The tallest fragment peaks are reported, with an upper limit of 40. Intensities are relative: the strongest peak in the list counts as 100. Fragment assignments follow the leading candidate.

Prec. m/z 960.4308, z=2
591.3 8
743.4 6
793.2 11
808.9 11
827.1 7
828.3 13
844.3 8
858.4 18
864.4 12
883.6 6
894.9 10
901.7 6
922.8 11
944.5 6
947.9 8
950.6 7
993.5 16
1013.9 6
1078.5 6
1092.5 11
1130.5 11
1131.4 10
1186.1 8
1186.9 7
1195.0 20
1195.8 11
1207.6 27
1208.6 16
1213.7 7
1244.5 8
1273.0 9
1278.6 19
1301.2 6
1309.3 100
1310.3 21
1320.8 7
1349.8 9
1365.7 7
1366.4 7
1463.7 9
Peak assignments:
- 591.3: y5
- 864.4: y8 +AAM
- 993.5: y9 +E
- 1092.5: y10 +V
- 1207.6: y11 +D
- 1278.6: y12 +A
- 1349.8: y13 +A
- 1463.7: y14 +N
- 894.9: y17²⁺ +PDL
- 828.3: b8
- 743.4: b14²⁺
- 808.9: b15²⁺ +M
- 858.4: b16²⁺ +V
- 1208.6: y11+i
Candidate: MPDLNAADVEAAMRMVEG [near certain, 99%]
Modified residues: none; Formula: C78H130N22O28S3; From protein: Large ribosomal subunit protein uL11 (rplK, Q06796); Residues: 113-130; Protein's organism: Bacillus subtilis; Peptide ends: one end was not made by the enzyme; Residues the ladder does not order: P2-L4, A11-M13, E17-G18

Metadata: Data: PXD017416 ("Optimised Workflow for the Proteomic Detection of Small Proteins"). The specimen is from Bacillus subtilis subsp. subtilis str. 168. The digest was prepared with trypsin. How were the ions fragmented? By CID. Fragments were measured at unit resolution, so match them within 0.5 m/z.